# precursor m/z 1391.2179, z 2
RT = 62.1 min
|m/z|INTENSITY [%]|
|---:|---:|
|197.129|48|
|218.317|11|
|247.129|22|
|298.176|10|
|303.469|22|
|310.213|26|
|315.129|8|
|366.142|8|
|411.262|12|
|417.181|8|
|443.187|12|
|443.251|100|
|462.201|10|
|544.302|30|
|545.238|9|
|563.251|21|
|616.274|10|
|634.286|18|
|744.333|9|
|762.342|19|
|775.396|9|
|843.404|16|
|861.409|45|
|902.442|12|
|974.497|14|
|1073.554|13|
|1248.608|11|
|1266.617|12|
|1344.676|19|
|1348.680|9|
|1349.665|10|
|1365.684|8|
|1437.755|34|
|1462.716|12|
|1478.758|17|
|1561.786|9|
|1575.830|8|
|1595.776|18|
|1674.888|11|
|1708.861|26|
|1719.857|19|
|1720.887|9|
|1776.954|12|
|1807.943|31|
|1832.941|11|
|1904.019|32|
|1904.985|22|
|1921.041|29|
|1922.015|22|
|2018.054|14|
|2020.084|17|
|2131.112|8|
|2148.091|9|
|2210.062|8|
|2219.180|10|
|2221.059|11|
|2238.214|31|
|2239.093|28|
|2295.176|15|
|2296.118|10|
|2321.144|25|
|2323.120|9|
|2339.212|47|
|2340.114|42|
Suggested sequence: GAADFTAQVIVLNHPGQIANGYTPVLD
Certainty: confident
Close rivals: -
Chemical formula: C125H193N33O39; Calculated monoisotopic mass: 2780.4133 Da; Share of listed intensity explained: 66%; Cleavages seen: 17 of 26; Specificity: one end was not made by the enzyme
Peaks accounted for: y4 at 443.251, internal-PV at 197.129, b23 at 2339.212, b9 at 861.409, b14 at 1437.755, b19 at 1904.019, y17 at 1807.943, y5 at 544.302, y18 at 1921.041, y16 at 1708.861, internal-PVL at 310.213, b23-H2O at 2321.144, y2 at 247.129, b6 at 563.251, y13 at 1344.676, b8 at 762.342, b17 at 1719.857, b7 at 634.286, y15 at 1595.776, y19 at 2020.084, b9-H2O at 843.404, b20 at 2018.054, b10 at 974.497, b11 at 1073.554, internal-TPVL at 411.262, b18 at 1832.941, b22-NH3 at 2221.059, internal-TPV at 298.176, b7-H2O at 616.274, b5 at 462.201, y21 at 2219.180, b6-H2O at 545.238, b8-H2O at 744.333, b4 at 315.129, y20-NH3 at 2131.112

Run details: The analysed material came from Drosophila melanogaster. Experimental condition: material: cultured cells; medium: Schneider's Drosophila medium; time: 48 h. enzyme=trypsin. Mass spectrometer Q Exactive HF, fragmentation HCD.